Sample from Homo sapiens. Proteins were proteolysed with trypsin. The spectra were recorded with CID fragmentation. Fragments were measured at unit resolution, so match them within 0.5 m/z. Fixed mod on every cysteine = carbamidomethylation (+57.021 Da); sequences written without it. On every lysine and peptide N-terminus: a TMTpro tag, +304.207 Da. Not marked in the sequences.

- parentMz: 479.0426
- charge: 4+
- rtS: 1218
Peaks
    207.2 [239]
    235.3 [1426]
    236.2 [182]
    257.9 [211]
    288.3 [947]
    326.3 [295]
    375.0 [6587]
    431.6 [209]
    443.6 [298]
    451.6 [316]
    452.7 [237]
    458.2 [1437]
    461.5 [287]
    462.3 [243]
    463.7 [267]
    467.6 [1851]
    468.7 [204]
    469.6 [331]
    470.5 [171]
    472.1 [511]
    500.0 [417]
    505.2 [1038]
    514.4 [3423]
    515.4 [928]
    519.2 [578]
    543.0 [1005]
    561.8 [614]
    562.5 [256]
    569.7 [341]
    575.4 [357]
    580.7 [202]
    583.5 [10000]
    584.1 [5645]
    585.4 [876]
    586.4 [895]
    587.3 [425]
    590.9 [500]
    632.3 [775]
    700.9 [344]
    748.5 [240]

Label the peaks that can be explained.
| m/z | ion |
|---|---|
| 288.3 | y2 +LR |
| 514.4 | y4 +PE |
| 748.5 | y6 +PH |
| 375.0 | y6(2+) |
| 583.5 | b5(2+) |
| 467.6 | b7(3+) +PH |
| 543.0 | b9(3+) +PE |
| 515.4 | y4 iso1 |

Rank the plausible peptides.
  KVTVEPHPELR [99%]

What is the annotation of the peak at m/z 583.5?
The peak at m/z 583.5 belongs to b5(2+), i.e. the first 5 residues (KVTVE), charge 2+.

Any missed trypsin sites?
Missed cleavages: 1; C-terminal to K1.

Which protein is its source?
Iron-sulfur cluster assembly factor IBA57, mitochondrial (IBA57, Q5T440), residues 148 to 158.